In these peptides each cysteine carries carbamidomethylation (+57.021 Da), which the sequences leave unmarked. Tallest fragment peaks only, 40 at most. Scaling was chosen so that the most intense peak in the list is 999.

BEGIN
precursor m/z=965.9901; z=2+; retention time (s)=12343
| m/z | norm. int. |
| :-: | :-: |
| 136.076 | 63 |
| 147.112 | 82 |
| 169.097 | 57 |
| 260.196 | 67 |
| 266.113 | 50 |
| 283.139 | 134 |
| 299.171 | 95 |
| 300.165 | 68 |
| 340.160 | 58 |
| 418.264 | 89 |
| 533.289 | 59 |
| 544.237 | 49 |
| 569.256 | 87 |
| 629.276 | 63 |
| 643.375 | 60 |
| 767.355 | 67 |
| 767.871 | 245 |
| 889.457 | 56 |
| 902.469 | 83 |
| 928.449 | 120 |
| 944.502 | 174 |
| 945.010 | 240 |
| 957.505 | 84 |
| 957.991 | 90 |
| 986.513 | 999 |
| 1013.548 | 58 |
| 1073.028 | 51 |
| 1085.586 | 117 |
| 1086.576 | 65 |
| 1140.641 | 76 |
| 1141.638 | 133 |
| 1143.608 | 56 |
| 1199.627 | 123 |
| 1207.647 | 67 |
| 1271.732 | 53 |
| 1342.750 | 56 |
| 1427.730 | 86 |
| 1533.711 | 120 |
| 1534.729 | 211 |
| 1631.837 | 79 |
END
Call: (+43.01)-KQGFDLNVPGGEIDASLK
Estimated confidence: 0.90
Other contenders: none in contention
PTMs: carbamylation on the N-terminus | Molecular formula: C84H135N23O29 | Calculated monoisotopic mass: 1929.9796 Da | Error: -7.2 ppm | Bond coverage: 10 of 17 | Protein: Neuroblast differentiation-associated protein AHNAK (AHNAK, Q09666) | Residues: 5039-5056 | Organism: Homo sapiens | Precursor neutral mass: 1929.966 Da
Interpreted peaks: 147.112 -> y1; 260.196 -> y2; 283.139 -> b2-NH3; 300.165 -> b2; 340.160 -> b3-NH3; 418.264 -> y4; 533.289 -> y5; 569.256 -> int(PGGEID); 889.457 -> y9; 928.449 -> b8-NH3; 986.513 -> y10; 1085.586 -> y11; 1199.627 -> y12; 1427.730 -> y14; 1631.837 -> y16

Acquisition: organism=Homo sapiens. Sample conditions: strain: LoVo. Proteolytic enzyme: trypsin. The fragmentation method was HCD.